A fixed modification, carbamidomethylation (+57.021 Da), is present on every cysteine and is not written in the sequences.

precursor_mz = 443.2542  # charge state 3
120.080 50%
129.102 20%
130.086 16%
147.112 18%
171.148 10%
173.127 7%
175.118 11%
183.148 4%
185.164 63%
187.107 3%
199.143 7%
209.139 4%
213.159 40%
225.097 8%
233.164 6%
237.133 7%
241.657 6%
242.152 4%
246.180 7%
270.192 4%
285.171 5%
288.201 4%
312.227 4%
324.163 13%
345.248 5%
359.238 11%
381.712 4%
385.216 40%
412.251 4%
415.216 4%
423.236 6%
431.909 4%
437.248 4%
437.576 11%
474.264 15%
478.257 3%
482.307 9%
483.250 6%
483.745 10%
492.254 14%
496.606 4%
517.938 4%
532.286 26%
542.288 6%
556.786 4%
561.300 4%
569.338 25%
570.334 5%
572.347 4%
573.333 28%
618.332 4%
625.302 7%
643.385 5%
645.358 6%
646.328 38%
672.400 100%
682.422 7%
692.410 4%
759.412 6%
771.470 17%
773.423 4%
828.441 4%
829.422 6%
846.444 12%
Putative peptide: RIDFNLSHVVK, probability 99%
Modified residues: none; Precursor error: -0.0 ppm; Cleavages seen: 9 of 10; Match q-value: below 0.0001; Protein: Zygote defective protein 9 (zyg-9, G5EEM5); Order not shown by the fragments: R1-I2
Fragment ions:
120.080  imm(F)
385.216  b3
646.328  b5
532.286  b4
569.338  y5
129.102  y1-H2O
147.112  y1
130.086  y1-NH3
492.254  b8++
324.163  internal SHV
846.444  b7
437.576  precursor-NH3+++
171.148  internal VV-CO
483.745  b8-NH3++
482.307  y4
225.097  internal SH
682.422  y6
173.127  y3++
199.143  internal VV
246.180  y2
237.133  internal HV
241.657  y4++
483.250  b8-H2O++
829.422  b7-NH3
759.412  b6
423.236  internal SHVV
345.248  y3
285.171  y5++
437.248  precursor-H2O+++
415.216  b7-NH3++
270.192  b2
209.139  internal HV-CO
618.332  a5

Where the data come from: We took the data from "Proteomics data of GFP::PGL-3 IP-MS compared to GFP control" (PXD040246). Species of origin: Caenorhabditis elegans. Recorded for this sample: material: embryos; treatment: heat stress (26 °C); extract: GFP-Trap immunoprecipitation. The protease used was trypsin. Instrument: Orbitrap Exploris 480 (fragmentation by HCD).